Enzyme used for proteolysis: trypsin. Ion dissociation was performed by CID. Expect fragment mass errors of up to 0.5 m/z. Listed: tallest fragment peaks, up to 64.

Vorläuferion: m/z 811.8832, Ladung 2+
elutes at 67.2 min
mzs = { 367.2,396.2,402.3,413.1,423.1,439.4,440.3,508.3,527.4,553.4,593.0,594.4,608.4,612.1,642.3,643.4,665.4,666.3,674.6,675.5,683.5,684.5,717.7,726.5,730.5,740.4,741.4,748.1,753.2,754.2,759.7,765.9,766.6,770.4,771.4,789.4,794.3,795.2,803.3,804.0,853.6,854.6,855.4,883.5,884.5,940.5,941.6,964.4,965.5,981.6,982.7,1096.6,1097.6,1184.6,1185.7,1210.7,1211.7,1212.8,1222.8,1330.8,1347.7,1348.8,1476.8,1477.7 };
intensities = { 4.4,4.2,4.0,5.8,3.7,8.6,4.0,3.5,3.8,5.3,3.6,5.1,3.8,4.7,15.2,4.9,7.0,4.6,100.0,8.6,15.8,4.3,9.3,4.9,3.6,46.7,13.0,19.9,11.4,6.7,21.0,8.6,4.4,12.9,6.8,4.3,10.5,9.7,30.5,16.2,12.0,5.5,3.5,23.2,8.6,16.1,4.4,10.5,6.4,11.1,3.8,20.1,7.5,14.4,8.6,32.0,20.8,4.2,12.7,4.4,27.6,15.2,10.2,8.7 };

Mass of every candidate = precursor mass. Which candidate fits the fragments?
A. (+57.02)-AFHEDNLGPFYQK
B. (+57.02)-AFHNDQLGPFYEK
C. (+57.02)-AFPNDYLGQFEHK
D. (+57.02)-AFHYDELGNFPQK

Choose B, (+57.02)-AFHNDQLGPFYEK. b and y ions matched to peaks: 12 for A, 19 for B, 6 for C and 9 for D.

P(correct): 0.85
Fragment matches: 439.4: y3 | 683.5: y5 | 740.4: y6 | 853.6: y7 | 981.6: y8 | 1096.6: y9 | 1210.7: y10 | 748.1: y12^2 | 527.4: b4 | 642.3: b5 | 770.4: b6 | 883.5: b7 | 940.5: b8 | 1184.6: b10 | 1476.8: b12 | 396.2: b3-NH3 | 674.6: y11^2 or b11^2 | 1347.7: y11 or b11 | 803.3: prec-H2O^2 | 643.4: b5 13C | 684.5: y5 13C | 741.4: y6 13C | 771.4: b6 13C | 854.6: y7 13C | 884.5: b7 13C | 941.6: b8 13C | 982.7: y8 13C | 1097.6: y9 13C | 1185.7: b10 13C | 1211.7: y10 13C | 1477.7: b12 13C